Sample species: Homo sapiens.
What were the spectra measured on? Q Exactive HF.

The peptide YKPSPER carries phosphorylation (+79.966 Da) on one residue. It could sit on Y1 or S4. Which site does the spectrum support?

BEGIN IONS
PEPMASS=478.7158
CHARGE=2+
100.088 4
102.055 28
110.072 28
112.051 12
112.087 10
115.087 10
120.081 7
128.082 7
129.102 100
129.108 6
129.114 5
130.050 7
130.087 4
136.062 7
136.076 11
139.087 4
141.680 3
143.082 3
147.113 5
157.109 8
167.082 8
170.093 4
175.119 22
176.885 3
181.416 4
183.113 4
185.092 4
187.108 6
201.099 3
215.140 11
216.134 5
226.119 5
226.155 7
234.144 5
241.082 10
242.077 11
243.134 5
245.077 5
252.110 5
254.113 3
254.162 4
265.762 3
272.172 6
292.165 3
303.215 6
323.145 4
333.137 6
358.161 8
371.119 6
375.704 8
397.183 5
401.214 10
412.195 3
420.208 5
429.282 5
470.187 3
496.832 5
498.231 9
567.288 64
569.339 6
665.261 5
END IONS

The assignment to S4 agrees with y5++ at 333.137, y6++ at 397.183 and y5 at 665.261, while the assignment to Y1 does not. Position of the modification: S4. Written out: YKPS[Phospho]PER.

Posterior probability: 99%
Fragment matches: {"175.12": "y1 +R", "401.21": "y3 +PE", "665.26": "y5 +PS[Phospho]", "333.14": "y5++", "397.18": "y6++ +K", "292.17": "b2 +YK", "157.11": "y1-H2O", "567.29": "y5-H3PO4", "102.06": "immonium E", "112.09": "immonium R-NH3", "129.11": "immonium R", "136.08": "immonium Y"}